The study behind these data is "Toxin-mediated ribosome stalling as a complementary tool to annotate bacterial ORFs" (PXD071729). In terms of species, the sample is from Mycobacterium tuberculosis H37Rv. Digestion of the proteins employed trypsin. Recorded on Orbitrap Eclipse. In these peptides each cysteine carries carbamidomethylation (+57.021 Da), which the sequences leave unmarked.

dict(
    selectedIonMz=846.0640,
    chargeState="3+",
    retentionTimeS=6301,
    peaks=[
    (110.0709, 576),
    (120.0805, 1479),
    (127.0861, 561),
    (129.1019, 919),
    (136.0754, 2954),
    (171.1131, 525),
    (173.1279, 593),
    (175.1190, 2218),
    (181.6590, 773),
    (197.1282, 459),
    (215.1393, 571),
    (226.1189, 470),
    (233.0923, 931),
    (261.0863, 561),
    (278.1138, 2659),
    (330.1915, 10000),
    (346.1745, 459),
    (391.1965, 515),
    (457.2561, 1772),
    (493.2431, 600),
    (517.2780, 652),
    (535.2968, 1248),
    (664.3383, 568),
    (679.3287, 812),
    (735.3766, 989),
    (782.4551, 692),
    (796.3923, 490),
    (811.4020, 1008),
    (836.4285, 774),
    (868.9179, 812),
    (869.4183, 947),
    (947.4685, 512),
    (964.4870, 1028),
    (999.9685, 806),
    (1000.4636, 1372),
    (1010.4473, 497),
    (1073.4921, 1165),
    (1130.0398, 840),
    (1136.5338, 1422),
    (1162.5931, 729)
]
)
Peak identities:
y1 +R: 175.1190
y5: 535.2968
y6 +E: 664.3383
y7 +A: 735.3766
y8 +T: 836.4285
y9 +Q: 964.4870
y11 +GD: 1136.5338
y15++: 811.4020
y16++ +D: 868.9179
y18++ +FD: 999.9685
y19++ +F: 1073.4921
y20++ +L: 1130.0398
b2 +YN: 278.1138
b3 +L: 391.1965
y9-NH3: 947.4685
b2-NH3: 261.0863
internal TL-H2O: 197.1282
internal TL: 215.1393
immonium F: 120.0805
immonium Y: 136.0754
y16++ isotope: 869.4183
y18++ isotope: 1000.4636
Putative IDs:
- YNLFFDDRTLDGDQTAEFGGVR	99%
Modified residues: none | Monoisotopic mass: 2535.1666 Da | Precursor error: +1.4 ppm | Share of listed intensity explained: 53% | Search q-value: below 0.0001 | Source protein: Protein Rv2204c (Rv2204c, P9WMN5) | Residues: 52-73 | Protein's organism: Mycobacterium tuberculosis | Precursor neutral mass: 2535.170 Da | Residues the ladder does not order: Y1-N2, F5-D6, R8-D11, G12-D13, F18-V21